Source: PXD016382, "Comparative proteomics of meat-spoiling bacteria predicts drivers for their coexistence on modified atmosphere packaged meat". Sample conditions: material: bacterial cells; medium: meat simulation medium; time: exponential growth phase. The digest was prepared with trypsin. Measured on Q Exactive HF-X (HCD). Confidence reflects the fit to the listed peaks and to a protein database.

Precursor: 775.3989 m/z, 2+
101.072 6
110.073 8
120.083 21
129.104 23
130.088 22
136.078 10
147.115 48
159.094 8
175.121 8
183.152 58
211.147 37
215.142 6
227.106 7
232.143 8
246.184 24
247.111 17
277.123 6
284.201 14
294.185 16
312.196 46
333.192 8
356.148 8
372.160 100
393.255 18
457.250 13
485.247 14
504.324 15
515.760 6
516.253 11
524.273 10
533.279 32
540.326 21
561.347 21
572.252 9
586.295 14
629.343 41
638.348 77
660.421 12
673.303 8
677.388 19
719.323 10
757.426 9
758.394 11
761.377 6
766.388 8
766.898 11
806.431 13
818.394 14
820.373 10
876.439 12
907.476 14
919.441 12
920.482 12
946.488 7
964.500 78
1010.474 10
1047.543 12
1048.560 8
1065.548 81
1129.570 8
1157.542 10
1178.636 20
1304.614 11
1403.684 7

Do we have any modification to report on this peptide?
The answer is yes: cyclisation to pyroglutamate on the N-terminus.

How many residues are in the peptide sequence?
Peptide length = 13 residues.

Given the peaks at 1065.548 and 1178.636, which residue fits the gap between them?
The residue matching the gap of 113.088 is leucine or isoleucine (L/I), residue mass 113.084.

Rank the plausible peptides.
(pyro)-QYPLTGTEHFFVK
Estimated confidence: very strong, 99%

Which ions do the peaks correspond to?
y1+: 147.115
y2+: 246.184
y3+: 393.255
y4+: 540.326
y5+: 677.388
y6+: 806.431
y7+: 907.476
y8+: 964.500
y9+: 1065.548
y9++: 533.279
y10+: 1178.636
y11++: 638.348
b3+: 372.160
b4+: 485.247
b5+: 586.295
b9+: 1010.474
b10+: 1157.542
b11+: 1304.614
b12+: 1403.684
y1-H2O+: 129.104
y1-NH3+: 130.088
y8-H2O+: 946.488
y9-H2O+: 1047.543
y9-H2O++: 524.273
y11-H2O++: 629.343
a2+: 247.111
a4+: 457.250
precursor-H2O++: 766.388
int PL-CO: 183.152
int PL: 211.147
int LT: 215.142
int PLT-H2O: 294.185
int PLT: 312.196
immonium Q: 101.072
immonium H: 110.073
immonium F: 120.083
immonium Y: 136.078

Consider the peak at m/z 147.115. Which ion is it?
You are looking at y1+ at m/z 147.115, which corresponds to the last residue (K), charge 1+.

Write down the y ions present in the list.
y1, y2, y3, y4, y5, y6, y7, y8, y9, y10 and y11.